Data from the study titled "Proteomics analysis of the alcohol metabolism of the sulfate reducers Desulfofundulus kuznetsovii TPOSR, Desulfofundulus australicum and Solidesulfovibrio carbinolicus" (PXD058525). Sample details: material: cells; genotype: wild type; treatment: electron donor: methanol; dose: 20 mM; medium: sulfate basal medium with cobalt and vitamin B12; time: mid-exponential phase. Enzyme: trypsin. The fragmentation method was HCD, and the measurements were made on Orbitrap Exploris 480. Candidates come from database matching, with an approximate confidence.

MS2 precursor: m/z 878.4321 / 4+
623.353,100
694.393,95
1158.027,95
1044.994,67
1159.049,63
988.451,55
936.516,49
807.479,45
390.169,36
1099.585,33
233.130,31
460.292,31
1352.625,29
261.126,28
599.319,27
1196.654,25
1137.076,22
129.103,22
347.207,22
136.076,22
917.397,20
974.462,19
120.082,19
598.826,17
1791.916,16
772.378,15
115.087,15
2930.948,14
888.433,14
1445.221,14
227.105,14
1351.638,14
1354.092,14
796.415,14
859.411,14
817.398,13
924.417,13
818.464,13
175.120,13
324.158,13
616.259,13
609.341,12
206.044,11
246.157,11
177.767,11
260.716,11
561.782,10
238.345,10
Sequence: AALDLDVYEGDRHDFEELPEPYELAYLTAR
How sure: highly likely, 90%
Not ruled out: none in contention
Chemical formula: C158H232N38O53; Theoretical neutral mass: 3509.6627 Da; Precursor error: +10.4 ppm; Intensity explained: 72%; Cleavages seen: 14 of 29; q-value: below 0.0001; Source protein: Exonuclease V subunit alpha (C3Y92_18995, A0A4V0YRB4); Location: 47-76
What each peak is: 115.087 a2; 120.082 F immonium; 136.076 Y immonium; 175.120 y1; 227.105 internal-PE; 233.130 internal-PY-CO; 246.157 y2; 261.126 internal-PY; 324.158 internal-PEP; 347.207 y3; 390.169 internal-EPY; 460.292 y4; 598.826 y10++; 599.319 b6; 623.353 y5; 694.393 y6; 807.479 y7; 859.411 b15++; 888.433 y15-H2O++; 936.516 y8; 988.451 b17++; 1044.994 b18++; 1099.585 y9; 1158.027 b20++; 1196.654 y10; 1352.625 b23++